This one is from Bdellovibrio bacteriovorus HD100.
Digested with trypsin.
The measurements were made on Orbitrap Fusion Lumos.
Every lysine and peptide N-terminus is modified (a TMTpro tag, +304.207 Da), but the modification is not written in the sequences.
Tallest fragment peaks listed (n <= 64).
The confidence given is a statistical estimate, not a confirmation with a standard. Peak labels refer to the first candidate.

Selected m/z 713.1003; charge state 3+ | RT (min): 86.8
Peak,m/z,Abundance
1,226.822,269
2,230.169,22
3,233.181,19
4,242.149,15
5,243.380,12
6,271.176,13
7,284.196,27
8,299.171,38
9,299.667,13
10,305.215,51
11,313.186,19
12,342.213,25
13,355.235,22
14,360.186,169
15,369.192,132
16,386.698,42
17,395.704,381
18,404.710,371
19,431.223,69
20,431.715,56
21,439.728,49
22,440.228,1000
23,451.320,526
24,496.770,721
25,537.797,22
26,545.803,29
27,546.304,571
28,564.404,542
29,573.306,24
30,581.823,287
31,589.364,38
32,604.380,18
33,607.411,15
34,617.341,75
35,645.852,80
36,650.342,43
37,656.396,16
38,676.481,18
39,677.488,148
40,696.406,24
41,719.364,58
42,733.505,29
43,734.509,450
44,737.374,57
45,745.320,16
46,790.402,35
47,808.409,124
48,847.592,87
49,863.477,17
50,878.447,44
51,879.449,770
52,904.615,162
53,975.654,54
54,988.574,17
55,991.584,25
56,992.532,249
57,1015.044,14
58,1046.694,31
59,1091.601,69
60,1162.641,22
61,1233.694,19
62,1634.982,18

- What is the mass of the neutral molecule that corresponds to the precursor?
  From (m/z − 1.00728) × 3 we get 2136.279 Da.

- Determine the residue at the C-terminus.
  Lysine (K).

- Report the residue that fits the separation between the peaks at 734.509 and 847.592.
  Measured gap 113.083 versus residue mass 113.084: a match to leucine or isoleucine (L/I).

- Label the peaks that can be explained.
  y1 +K 451.320
y2 +L 564.404
y3 +I 677.488
y4 +G 734.509
y5 +L 847.592
y6 +G 904.615
y7 +A 975.654
y8 +A 1046.694
b4 650.342
b5 +S 737.374
b6 +A 808.409
b7 +A 879.449
b8 +I 992.532
b9 +V 1091.601
b10 +A 1162.641
b5-H2O 719.364
b6-H2O 790.402
int(VAA) 242.149
int(AIV) 284.196
int(VAAG) 299.171
int(AAGL) 313.186
int(AAIV) 355.235
whole tag 305.215

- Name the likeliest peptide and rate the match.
  GSSNSAAIVAAGLGILK
Match confidence: very high
Other contenders: nothing close

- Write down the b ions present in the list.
  b4, b5, b6, b7, b8, b9 and b10.

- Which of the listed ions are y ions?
  y1, y2, y3, y4, y5, y6, y7 and y8.

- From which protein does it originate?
  Putative protease (Bd0449, Q6MQL6), residues 369 to 385.

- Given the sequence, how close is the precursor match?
  Calculated m/z 713.0994 implies an error of +1.3 ppm.